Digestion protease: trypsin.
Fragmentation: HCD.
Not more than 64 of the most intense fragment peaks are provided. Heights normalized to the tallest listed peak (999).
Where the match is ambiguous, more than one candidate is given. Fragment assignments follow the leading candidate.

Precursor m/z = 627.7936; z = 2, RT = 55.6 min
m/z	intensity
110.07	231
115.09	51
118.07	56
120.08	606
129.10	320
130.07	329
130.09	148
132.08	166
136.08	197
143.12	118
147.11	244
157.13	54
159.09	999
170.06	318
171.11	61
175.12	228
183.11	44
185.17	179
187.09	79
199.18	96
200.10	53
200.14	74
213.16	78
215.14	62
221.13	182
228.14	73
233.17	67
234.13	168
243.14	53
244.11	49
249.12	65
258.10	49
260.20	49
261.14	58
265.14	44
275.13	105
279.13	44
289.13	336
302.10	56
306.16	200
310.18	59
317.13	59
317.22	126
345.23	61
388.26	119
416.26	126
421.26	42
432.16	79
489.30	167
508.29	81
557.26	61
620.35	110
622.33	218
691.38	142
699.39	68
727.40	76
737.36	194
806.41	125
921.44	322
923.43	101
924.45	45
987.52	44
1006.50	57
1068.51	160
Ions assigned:
147.11 y1+ +K
260.20 y2+ +L
317.22 y3+ +G
388.26 y4+ +A
489.30 y5+ +T
620.35 y6+ +M
691.38 y7+ +A
806.41 y8+ +D
921.44 y9+ +D
1068.51 y10+ +F
129.10 y1-H2O+
130.09 y1-NH3+
306.16 a2+
120.08 imm. F
159.09 imm. W
Proposed sequence: WFDDAMTAGLK
Confidence: secure
Modifications: none
Cleavages seen: 10 of 10
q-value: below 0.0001
Residues whose order the peaks leave open: none